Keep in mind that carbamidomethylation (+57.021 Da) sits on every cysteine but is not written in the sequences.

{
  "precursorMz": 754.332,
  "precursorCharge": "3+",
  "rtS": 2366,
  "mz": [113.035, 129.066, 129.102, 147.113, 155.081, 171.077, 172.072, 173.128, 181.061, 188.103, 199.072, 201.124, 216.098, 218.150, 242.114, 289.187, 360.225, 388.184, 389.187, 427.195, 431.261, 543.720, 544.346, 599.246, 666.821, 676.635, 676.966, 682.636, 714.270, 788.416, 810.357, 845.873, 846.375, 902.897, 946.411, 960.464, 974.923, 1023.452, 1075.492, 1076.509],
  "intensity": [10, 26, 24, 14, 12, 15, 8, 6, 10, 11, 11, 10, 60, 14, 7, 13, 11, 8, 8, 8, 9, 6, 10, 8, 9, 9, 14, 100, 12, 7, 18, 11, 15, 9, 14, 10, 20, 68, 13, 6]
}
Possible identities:
#1 TNPGSNAGDDEKDGDEDLAAAAK, probability 99%
Chemical formula: C89H141N27O42
Theoretical neutral mass: 2259.9727 Da
Intensity explained: 82%
Cleavages seen: 16 of 22
Peak identities:
129.066 → int. AG
129.102 → y1-18
147.113 → y1
155.081 → int. PG
188.103 → a2
199.072 → b2-17
201.124 → y2-17
216.098 → b2
218.150 → y2
242.114 → int. PGS
289.187 → y3
360.225 → y4
427.195 → int. PGSNA
431.261 → y5
544.346 → y6
666.821 → y13^2+
682.636 → y21^3+
788.416 → y8
810.357 → y16^2+
845.873 → y17^2+
846.375 → y17^2+ 13C
902.897 → y18^2+
946.411 → y19^2+
960.464 → y10
974.923 → y20^2+
1023.452 → y21^2+
1075.492 → y11

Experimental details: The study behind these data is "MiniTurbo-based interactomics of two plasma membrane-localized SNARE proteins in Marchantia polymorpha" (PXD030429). Material from Marchantia polymorpha was analysed. Digested with trypsin. Tandem mass spectra were obtained on Q Exactive by means of HCD fragmentation.